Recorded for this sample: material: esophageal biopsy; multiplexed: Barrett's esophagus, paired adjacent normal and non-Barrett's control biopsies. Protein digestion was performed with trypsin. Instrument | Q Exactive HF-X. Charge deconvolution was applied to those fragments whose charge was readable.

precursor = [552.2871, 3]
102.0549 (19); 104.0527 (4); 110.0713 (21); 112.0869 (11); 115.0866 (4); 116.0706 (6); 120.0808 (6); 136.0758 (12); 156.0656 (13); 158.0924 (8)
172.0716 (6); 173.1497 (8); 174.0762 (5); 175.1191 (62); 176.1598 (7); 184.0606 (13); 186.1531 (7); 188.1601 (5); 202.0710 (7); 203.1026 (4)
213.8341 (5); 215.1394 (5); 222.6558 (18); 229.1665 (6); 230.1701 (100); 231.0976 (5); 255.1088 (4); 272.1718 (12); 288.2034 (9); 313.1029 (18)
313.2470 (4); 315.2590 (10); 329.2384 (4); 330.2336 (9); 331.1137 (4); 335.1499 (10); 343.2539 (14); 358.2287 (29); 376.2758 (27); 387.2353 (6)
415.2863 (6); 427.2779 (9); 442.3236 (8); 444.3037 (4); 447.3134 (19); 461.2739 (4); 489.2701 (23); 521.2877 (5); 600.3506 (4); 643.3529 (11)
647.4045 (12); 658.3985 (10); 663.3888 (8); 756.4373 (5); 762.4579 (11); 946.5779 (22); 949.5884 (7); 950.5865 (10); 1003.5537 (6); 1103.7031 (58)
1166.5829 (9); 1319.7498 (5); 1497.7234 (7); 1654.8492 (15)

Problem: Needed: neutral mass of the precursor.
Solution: First m/z − 1.00728, then × 3: 1653.839 Da.

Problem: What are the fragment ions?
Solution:
ion	m/z
y1	175.1191
y3	647.4045
y7	1166.5829
b1	358.2287
b2	489.2701
y1-NH3	158.0924
a1	330.2336
a2	461.2739
precursor	1654.8492
Imm-M	104.0527
Imm-R-NH3	112.0869
Imm-F	120.0808
intact tag	230.1701

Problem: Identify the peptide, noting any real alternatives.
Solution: [TMT6plex]-QMPFC[Carbamidomethyl]DK[TMT6plex]DR, probability 95%